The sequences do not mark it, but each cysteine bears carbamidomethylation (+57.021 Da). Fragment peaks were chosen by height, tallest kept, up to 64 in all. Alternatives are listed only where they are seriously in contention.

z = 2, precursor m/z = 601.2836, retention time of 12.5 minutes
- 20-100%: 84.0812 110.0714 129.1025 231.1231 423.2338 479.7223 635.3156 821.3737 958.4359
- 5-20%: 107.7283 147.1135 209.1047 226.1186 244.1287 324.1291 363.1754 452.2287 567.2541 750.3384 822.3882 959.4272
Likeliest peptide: DKHADPDFTR
Chance of being right: 0.99
Also possible: none
Mods: none
Formula: C51H76N16O18
Precursor mass error: +0.2 ppm
Backbone bonds with an ion: 5 of 9
From protein: Inter-alpha-trypsin inhibitor heavy chain H2 (ITIH2, P19823)
Protein's organism: Homo sapiens
Precursor neutral mass: 1200.553 Da
Residues whose order the peaks leave open: D1-K2, P6-D7, F8-R10
Explained peaks:
84.0812  imm. K-17
110.0714  imm. H
209.1047  int HA
226.1186  b2-18
244.1287  b2
324.1291  int HAD
363.1754  b3-18
423.2338  y3
452.2287  b4
479.7223  y8^2+
567.2541  b5
635.3156  y5
750.3384  y6
821.3737  y7
958.4359  y8

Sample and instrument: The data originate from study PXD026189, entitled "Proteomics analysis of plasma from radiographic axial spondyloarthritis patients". The origin of the sample is Homo sapiens. The sample: material: depleted plasma; time: baseline; treatment: none (pre-treatment); clinical group: axial spondyloarthritis, non-responder. Enzyme: trypsin. Mass spectrometer used: Q Exactive HF.